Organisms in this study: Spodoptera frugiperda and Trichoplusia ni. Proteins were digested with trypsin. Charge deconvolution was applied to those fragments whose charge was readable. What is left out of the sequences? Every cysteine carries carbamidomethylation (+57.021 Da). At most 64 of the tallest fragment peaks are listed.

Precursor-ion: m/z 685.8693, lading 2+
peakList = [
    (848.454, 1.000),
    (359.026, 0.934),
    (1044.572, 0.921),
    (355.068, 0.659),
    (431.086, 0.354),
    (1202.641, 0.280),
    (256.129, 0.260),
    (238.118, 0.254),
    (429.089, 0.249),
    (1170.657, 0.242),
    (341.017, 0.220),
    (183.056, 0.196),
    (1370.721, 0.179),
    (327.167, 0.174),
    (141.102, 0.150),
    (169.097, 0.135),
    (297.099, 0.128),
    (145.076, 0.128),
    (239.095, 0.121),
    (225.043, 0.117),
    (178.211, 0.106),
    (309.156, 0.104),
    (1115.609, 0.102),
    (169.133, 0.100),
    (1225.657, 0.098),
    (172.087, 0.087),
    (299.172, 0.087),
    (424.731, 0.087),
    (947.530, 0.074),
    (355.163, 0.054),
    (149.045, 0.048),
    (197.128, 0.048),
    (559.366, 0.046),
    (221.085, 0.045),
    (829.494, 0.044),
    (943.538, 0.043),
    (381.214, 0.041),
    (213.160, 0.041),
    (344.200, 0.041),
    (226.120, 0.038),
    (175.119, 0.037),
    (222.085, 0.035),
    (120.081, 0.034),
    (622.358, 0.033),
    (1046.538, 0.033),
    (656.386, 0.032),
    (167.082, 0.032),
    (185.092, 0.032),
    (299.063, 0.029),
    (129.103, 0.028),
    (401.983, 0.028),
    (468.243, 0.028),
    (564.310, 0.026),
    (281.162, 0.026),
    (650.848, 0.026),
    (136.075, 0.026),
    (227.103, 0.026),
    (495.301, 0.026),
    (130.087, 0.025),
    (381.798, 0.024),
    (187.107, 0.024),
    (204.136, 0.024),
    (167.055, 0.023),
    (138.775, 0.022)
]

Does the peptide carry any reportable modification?
No, nothing to report.

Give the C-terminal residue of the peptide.
K, lysine.

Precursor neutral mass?
1369.724 Da, from (m/z − 1.00728) × 2.

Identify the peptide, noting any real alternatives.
{"APSAPVPEQLSFK": "99%"}

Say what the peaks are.
imm. F = 120.081; y1-H2O = 129.103; y1-NH3 = 130.087; a2 = 141.102; int PS-H2O = 167.082; b2 = 169.097; int PV-CO = 169.133; int PS = 185.092; int PV = 197.128; int PE = 227.103; b3-H2O = 238.118; b3 = 256.129; a4 = 299.172; b4-H2O = 309.156; b4 = 327.167; int PEQ = 355.163; y3 = 381.214; y7++ = 424.731; int PEQL = 468.243; y5 = 622.358; y7 = 848.454; y8 = 947.530; y9 = 1044.572; y10 = 1115.609; y11 = 1202.641

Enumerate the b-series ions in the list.
b2, b3 and b4.

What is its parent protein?
Afadin isoform X1 (LOC113495058, A0A7E5VM85, Trichoplusia ni), residues 1729 to 1741.